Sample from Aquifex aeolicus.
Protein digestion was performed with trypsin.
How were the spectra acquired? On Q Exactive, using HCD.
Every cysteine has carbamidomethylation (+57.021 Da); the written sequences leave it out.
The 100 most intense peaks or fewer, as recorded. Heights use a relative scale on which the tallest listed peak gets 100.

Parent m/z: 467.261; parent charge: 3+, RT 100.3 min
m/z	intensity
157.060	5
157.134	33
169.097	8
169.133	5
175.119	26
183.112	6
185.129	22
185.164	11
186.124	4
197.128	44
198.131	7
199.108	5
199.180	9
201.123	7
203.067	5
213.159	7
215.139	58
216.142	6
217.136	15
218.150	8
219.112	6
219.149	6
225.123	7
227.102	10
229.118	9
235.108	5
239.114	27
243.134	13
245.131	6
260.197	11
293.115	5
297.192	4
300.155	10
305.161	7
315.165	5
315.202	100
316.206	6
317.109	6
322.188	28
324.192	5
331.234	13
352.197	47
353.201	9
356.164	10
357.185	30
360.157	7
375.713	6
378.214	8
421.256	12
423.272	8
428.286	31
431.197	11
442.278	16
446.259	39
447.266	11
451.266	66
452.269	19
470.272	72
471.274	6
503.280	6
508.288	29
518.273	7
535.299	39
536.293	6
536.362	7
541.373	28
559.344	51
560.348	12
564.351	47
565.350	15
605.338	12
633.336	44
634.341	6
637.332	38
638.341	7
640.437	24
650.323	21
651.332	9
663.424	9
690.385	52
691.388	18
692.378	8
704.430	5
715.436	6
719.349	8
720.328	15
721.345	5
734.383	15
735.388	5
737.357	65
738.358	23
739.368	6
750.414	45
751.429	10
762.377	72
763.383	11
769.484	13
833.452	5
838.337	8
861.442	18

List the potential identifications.
THLVIVSDNVFR, very strong, 99%

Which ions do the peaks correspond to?
- 175.119: y1
- 239.114: b2
- 305.161: y2-NH3
- 317.109: internal SDN
- 322.188: y2
- 352.197: b3
- 353.201: b3 iso1
- 421.256: y3
- 423.272: a4
- 451.266: b4
- 452.269: b4 iso1
- 518.273: y4-NH3
- 535.299: y4
- 564.351: b5
- 565.350: b5 iso1
- 650.323: y5
- 651.332: y5 iso1
- 663.424: b6
- 719.349: y6-H2O
- 720.328: y6-NH3
- 737.357: y6
- 738.358: y6 iso1

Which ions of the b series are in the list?
b2, b3, b4, b5 and b6.

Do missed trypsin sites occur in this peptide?
Missed cleavages: none.

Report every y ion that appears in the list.
y1, y2, y3, y4, y5 and y6.